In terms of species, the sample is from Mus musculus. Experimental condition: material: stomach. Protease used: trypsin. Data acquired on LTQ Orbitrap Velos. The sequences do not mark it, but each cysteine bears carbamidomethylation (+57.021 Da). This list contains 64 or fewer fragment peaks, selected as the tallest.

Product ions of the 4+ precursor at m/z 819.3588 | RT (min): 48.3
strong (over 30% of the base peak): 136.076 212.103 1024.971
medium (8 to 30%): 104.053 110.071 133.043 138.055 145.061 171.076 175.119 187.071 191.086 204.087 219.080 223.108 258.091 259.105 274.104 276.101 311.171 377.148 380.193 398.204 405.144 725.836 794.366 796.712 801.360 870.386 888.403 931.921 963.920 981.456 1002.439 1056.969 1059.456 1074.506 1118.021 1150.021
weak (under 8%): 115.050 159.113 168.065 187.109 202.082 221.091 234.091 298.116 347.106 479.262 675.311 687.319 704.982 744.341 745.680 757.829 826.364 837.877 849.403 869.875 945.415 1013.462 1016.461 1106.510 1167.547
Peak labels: y1 = 175.119, y17++ = 757.829, y18++ = 826.364, y19++ = 869.875, y21++ = 963.920, y22++ = 1013.462, y23++ = 1056.969, y23+++ = 704.982, y24++ = 1106.510, y25++ = 1150.021, b2 = 219.080, b3 = 276.101, b4 = 405.144, y13-H2O = 1074.506, y17-CH4SO++ = 725.836, y18-CH4SO++ = 794.366, y19-CH4SO++ = 837.877, y21-CH4SO++ = 931.921, y22-CH4SO++ = 981.456, y23-CH4SO++ = 1024.971, y25-CH4SO++ = 1118.021, b3-H2O = 258.091, a2 = 191.086, a4 = 377.148, internal GGS = 202.082, internal GGGS = 259.105, internal SGE = 274.104, internal PNV = 311.171, internal PNVS = 398.204, M immonium = 104.053, H immonium = 110.071, C(cam) immonium = 133.043
Interpretation: MSGECTPNVSVSVSTSHTSM[Oxidation]SGSSSR[Methyl]GGGSGGGR
Reliability: very low